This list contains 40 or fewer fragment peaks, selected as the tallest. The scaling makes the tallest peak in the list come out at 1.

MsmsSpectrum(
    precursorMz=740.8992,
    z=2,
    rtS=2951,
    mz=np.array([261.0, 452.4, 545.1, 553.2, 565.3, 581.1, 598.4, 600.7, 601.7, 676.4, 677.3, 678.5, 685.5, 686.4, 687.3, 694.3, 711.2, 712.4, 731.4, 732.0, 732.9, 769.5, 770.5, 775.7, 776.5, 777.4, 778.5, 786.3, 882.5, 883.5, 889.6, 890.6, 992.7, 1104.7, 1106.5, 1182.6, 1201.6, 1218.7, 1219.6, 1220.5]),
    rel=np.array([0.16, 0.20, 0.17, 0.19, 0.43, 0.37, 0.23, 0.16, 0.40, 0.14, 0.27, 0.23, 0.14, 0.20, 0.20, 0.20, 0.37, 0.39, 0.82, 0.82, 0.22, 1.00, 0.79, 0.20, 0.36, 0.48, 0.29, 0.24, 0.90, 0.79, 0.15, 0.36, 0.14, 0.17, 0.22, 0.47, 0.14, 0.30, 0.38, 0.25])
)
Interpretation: IGAENIIGFLNYR with an M+1 precursor (50%)
Measured neutral mass: 1479.784 Da (M+1 peak)
Ions assigned: y3 = 452.4 | y4 = 565.3 | y5 = 712.4 | y6 = 769.5 | y7 = 882.5 | b6 = 598.4 | precursor-18^2 = 731.4

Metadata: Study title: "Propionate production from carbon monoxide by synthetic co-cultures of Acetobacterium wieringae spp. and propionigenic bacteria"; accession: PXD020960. Organisms in this study: Acetobacterium wieringae and Anaerotignum neopropionicum DSM 3847. Conditions of this sample: strain: Acetobacterium wieringae strain JM + Anaerotignum neopropionicum DSM 3847; material: cell pellet; treatment: carbon monoxide with 20 mM acetate; medium: basal medium with 1 mM formate, 0.1 g/L yeast extract, 20 mM acetate, CO/N2/CO2 (50:30:20) headspace; time: day 15; extract: SDS lysate, in-gel trypsin digest; fraction: gel slice 1. The sample was digested using trypsin. Data were collected with CID fragmentation on LTQ Orbitrap. Fragment tolerance: 0.5 m/z.